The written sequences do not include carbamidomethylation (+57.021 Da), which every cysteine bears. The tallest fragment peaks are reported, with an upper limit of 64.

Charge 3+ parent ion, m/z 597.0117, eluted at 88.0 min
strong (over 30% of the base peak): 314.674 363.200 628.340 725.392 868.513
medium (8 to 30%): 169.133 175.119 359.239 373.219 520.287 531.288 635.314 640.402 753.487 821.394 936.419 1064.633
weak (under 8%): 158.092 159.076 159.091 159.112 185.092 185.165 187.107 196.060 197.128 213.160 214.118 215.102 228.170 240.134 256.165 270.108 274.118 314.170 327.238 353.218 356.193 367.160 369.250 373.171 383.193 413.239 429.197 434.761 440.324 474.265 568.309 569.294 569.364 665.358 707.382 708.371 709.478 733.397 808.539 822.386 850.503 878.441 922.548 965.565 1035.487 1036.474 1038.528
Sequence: VKVIEALDPVPPGDIAR (99%)
Formula: C81H137N21O24; Calculated mass: 1788.0145 Da; Precursor mass error: -0.7 ppm; Intensity explained: 74%; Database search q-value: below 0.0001; Protein match: Glucose-6-phosphate 1-dehydrogenase (zwf-2, Q5LP19); Organism: Ruegeria pomeroyi; Neutral mass: 1788.013 Da; Stretches of unproven order: V1-K2, I15-A16
Peak annotations:
- y1-NH3, 158.09
- int PV-CO, 169.13
- y1, 175.12
- int VI-CO, 185.17
- int PV, 197.13
- int VI, 213.16
- b2, 228.17
- int PGD, 270.11
- int IEA, 314.17
- y6^2+, 314.67
- b3, 327.24
- y3, 359.24
- y7^2+, 363.20
- int PPGD, 367.16
- int PGDI, 383.19
- int VIEA, 413.24
- int EALD, 429.20
- b8^2+, 434.76
- b4, 440.32
- y4, 474.27
- y5, 531.29
- b5, 569.36
- y6, 628.34
- b6, 640.40
- y7-H2O, 707.38
- y7-NH3, 708.37
- y7, 725.39
- b7, 753.49
- b8-H2O, 850.50
- b8, 868.51
- b9, 965.57
- b10, 1064.63
Further peaks fit a co-eluting peptide: ASVDWDFPTR (2+, m/z 597.28): b2 159.08, b4 373.17, y3 373.22, y4 520.29, y5 635.31, y6 821.39, y7 936.42, y8 1035.49

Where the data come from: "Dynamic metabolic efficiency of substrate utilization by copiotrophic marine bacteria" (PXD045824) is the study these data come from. The study covers Alteromonas macleodii and Ruegeria pomeroyi DSS-3. Sample details: strain: DSS-3; material: cells; medium: glucose + acetate. Digestion enzyme: trypsin. The experiment used Orbitrap Fusion as its mass spectrometer.